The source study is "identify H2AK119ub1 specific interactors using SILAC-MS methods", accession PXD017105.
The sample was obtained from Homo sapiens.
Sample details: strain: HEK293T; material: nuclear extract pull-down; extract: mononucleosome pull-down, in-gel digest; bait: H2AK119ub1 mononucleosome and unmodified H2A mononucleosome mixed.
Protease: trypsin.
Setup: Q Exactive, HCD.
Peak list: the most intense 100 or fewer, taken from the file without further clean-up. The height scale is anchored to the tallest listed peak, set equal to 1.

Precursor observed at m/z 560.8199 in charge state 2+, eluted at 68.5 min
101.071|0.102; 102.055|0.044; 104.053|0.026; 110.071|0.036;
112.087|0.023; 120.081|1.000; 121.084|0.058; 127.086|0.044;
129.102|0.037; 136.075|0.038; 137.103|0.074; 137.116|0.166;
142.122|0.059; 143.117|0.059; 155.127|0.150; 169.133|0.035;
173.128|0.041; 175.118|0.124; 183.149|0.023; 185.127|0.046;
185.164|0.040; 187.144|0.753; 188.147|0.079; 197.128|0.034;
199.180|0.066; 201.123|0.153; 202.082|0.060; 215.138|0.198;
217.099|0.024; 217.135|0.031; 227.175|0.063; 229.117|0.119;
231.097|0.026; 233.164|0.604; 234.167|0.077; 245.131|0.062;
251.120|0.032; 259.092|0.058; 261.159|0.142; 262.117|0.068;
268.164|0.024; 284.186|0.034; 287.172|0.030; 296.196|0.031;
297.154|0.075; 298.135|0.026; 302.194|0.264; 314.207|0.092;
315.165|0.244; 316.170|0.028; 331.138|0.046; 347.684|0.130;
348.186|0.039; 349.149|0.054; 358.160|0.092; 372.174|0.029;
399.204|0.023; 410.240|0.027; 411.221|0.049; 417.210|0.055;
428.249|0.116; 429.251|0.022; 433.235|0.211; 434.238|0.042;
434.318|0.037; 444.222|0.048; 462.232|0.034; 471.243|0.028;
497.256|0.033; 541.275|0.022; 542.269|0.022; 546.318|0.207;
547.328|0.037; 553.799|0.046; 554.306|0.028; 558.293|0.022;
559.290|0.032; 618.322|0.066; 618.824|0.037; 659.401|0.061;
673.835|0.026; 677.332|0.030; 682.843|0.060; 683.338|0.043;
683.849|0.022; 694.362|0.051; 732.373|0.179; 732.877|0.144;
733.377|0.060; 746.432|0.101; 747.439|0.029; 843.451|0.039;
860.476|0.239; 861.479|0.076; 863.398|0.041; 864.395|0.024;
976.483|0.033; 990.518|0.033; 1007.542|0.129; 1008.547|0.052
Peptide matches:
#1 IFNSILMFK(+8) | 0.99
PTMs: a heavy SILAC label on K9
Molecular formula: C48[13C]6H85N9[15N]2O12S
Intensity explained: 58%
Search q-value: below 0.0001
Precursor neutral mass: 1119.625 Da
Interpreted peaks: y1 155.127; y2 302.194; y3 433.235; y4 546.318; y5 659.401; y6 746.432; y7 860.476; y8 1007.542; b2 261.159; b4 462.232; y1-18 137.116; y2-18 284.186; y7-17 843.451; y8-17 990.518; b4-18 444.222; b5-17 558.293; a2 233.164; a4 434.238; int SI-28 173.128; int IL-28 199.180; int SI 201.123; int NS 202.082; int LM-28 217.135; int IL 227.175; int LM 245.131; int FN 262.117; int SIL-18 296.196; int NSI-18 297.154; int SIL 314.207; int NSI 315.165; int FNS-18 331.138; int FNS 349.149; int NSIL 428.249; imm. M 104.053; imm. F 120.081; imm. F 13C 121.084; a2 13C 234.167; int NSI 13C 316.170; int NSIL 13C 429.251; y6 13C 747.439; y7 13C 861.479; y8 13C 1008.547